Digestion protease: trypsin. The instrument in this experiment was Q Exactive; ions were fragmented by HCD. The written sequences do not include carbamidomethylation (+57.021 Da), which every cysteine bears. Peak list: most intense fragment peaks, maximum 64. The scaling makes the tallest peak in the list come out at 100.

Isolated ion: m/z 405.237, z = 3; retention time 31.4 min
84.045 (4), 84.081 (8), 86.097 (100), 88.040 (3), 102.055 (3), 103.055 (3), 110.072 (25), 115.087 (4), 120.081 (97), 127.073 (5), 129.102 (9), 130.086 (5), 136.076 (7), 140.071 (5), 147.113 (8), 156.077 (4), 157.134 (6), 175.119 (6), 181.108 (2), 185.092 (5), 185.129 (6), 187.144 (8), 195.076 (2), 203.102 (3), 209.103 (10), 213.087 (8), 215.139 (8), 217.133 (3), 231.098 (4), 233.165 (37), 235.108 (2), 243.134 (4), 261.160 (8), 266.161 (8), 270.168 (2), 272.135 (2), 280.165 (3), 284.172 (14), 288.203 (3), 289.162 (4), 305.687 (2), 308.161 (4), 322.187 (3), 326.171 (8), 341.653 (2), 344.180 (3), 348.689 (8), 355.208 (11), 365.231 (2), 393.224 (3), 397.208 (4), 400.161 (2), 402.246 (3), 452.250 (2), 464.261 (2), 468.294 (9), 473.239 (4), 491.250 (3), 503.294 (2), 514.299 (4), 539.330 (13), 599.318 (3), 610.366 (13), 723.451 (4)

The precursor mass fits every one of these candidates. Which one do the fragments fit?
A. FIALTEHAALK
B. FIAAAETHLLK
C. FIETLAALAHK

C. Matching b and y ions: 4 for A, 3 for B and 11 for C.

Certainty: high, 99%
Fragment assignments:
| m/z | ion |
|---|---|
| 84.045 | immonium E-H2O |
| 84.081 | immonium K-NH3 |
| 86.097 | immonium L/I |
| 102.055 | immonium E |
| 110.072 | immonium H |
| 120.081 | immonium F |
| 129.102 | y1-H2O |
| 130.086 | y1-NH3 |
| 147.113 | y1 |
| 157.134 | internal-LA-CO |
| 181.108 | internal-AH-CO |
| 185.129 | internal-LA |
| 187.144 | internal-TL-CO |
| 203.102 | internal-ET-CO |
| 209.103 | internal-AH |
| 213.087 | internal-ET-H2O |
| 215.139 | internal-TL |
| 231.098 | internal-ET |
| 233.165 | a2 |
| 243.134 | internal-IE |
| 261.160 | b2 |
| 266.161 | y2-H2O |
| 270.168 | y5^2 |
| 284.172 | y2 |
| 305.687 | y6^2 |
| 322.187 | internal-LAH |
| 326.171 | internal-IET-H2O |
| 344.180 | internal-IET |
| 355.208 | y3 |
| 393.224 | internal-ALAH |
| 468.294 | y4 |
| 473.239 | b4-H2O |
| 491.250 | b4 |
| 539.330 | y5 |
| 610.366 | y6 |
| 723.451 | y7 |